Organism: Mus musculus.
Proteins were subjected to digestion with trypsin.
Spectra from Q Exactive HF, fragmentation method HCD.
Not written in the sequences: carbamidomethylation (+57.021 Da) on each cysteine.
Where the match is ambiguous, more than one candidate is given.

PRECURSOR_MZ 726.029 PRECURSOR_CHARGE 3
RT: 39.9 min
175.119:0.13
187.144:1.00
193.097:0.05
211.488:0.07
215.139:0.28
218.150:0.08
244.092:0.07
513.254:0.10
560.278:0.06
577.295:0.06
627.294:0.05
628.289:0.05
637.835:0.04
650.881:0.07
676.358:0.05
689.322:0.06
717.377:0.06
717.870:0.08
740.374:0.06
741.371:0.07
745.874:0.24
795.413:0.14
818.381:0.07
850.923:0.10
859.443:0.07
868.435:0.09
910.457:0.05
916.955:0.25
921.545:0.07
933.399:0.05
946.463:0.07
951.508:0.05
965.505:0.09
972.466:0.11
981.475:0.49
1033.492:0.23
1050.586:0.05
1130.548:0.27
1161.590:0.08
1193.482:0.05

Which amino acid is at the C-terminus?
R = arginine.

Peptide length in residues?
The peptide has 18 residues.

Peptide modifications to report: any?
The answer is no.

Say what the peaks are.
a2 at 187.144; y16++ at 981.475; b2 at 215.139; y15++ at 916.955; y12++ at 745.874; y8 at 1033.492; y13++ at 795.413; y1 at 175.119; y16-H2O++ at 972.466; y14-NH3++ at 850.923; y9 at 1161.590; y14++ at 859.443; y7 at 946.463; int DQ at 244.092; y4 at 560.278; y5 at 689.322; y10++ at 637.835

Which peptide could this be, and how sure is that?
TLEDQVSELKSKEEEQQR - 0.99

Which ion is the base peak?
The peak at m/z 187.144 belongs to a2, i.e. the first 2 residues (TL), charge 1+, minus CO.

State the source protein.
Myosin-2 (Myh2, G3UW82), residues 1258 to 1275 (other genes whose proteins hold it: 1).

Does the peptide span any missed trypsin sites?
It contains 2, located after K10 and K12.